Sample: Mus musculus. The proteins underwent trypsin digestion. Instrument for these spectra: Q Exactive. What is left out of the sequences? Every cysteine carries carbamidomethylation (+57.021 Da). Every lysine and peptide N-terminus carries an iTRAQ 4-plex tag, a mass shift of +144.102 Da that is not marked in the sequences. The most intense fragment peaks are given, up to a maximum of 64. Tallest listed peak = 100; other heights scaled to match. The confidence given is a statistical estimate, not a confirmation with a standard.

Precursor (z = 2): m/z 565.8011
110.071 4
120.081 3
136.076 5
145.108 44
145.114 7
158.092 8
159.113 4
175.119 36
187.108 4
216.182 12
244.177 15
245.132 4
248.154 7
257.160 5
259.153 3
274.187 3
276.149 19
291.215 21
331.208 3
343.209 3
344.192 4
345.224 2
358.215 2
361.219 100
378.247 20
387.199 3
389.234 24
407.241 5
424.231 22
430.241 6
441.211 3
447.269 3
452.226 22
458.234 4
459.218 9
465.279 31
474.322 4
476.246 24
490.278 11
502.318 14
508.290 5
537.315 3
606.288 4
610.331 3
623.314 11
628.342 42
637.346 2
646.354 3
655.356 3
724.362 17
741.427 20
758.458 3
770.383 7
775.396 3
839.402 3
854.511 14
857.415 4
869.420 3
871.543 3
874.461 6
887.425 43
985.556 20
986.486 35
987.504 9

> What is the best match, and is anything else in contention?
VYTFN(+0.98)SVR
Estimated confidence: high
Close rivals: n/a

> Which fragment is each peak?
361.22 y3 | 145.11 cleaved tag | 887.43 y7 | 175.12 y1 | 476.25 y4 | 389.23 b2-H2O | 724.36 y6 | 244.18 b1 | 216.18 a1 | 490.28 b3-H2O | 623.31 y5 | 459.22 y4-NH3 | 158.09 y1-NH3 | 770.38 b5 | 407.24 b2 | 508.29 b3 | 257.16 y2-NH3 | 136.08 immonium Y | 458.23 y4-H2O | 344.19 y3-NH3 | 187.11 internal SV | 606.29 y5-NH3 | 857.42 b6 | 159.11 internal SV-CO | 839.40 b6-H2O | 274.19 y2 | 120.08 immonium F | 655.36 b4 | 869.42 y7-H2O | 343.21 y3-H2O | 637.35 b4-H2O

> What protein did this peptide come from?
Plasma membrane calcium-transporting ATPase 2 (Atp2b2, Q9R0K7), residues 554 to 561; number of other genes with the same peptide: 3.

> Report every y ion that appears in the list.
y1, y2, y3, y4, y5, y6 and y7.

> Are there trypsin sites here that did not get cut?
Zero missed sites.